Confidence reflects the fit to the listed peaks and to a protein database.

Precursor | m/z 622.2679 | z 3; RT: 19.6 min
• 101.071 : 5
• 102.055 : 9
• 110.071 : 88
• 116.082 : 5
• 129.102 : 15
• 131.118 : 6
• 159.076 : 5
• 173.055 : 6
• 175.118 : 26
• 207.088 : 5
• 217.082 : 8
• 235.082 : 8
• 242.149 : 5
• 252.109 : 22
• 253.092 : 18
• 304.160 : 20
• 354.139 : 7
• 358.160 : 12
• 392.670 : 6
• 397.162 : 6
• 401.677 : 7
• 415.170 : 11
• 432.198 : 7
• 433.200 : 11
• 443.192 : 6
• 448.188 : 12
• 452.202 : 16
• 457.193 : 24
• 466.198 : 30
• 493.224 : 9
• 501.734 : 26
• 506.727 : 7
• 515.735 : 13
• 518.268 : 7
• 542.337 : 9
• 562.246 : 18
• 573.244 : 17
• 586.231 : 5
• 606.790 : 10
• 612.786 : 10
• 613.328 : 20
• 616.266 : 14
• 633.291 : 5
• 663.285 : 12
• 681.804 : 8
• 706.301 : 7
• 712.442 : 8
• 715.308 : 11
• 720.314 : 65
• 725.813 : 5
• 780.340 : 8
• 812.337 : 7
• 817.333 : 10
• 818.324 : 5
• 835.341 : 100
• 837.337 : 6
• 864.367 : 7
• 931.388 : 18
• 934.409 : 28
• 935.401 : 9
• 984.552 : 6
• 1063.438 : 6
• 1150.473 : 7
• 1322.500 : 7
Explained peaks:
y1 +R 175.12
y2 +E 304.16
y3 +E 433.20
y4 +E 562.25
y5 +T 663.29
y6 +G 720.31
y7 +D 835.34
y8 +V 934.41
y10 +SE 1150.47
y13++ +KGD 725.81
y15++ +NY 864.37
b2 +HN 252.11
b3 +Y 415.17
b6 +KGD 715.31
b6++ 358.16
b7++ +S 401.68
b8 +E 931.39
b8++ 466.20
b9++ +V 515.74
b10++ +D 573.24
y7-H2O 817.33
b2-NH3 235.08
b3-H2O 397.16
b7-H2O++ 392.67
b8-H2O++ 457.19
b9-H2O++ 506.73
b15-NH3++ 837.34
prec-H2O+++ 616.27
GT internal 159.08
GD internal 173.06
SE internal 217.08
immonium E 102.06
immonium H 110.07
Peptide matches: {"HNYKGDSEVDGTEEER": "99%"}
Mods: none; Elemental formula: C75H113N23O33; Calculated monoisotopic mass: 1863.7871 Da; Mass error: -2.8 ppm; Explained intensity: 70%; Bonds covered: 13 of 15; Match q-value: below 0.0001; Neutral mass: 1863.782 Da; Residues the ladder does not order: K4-D6

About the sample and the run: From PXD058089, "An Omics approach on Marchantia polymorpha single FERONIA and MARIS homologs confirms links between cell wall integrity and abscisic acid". Source species: Marchantia polymorpha. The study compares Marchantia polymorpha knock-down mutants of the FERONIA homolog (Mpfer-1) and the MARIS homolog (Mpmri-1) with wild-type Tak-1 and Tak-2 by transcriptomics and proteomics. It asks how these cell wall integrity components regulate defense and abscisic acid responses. Experimental condition: run type: fraction series; material: thallus with rhizoids; pooled conditions: Tak-1, Tak-2, Mpfer-1, Mpmri-1; extract: strong cation exchange fractionation; fraction: SCX fraction 8. The sample was digested using trypsin. The mass spectrometer used was Q Exactive Plus, with HCD as the fragmentation method.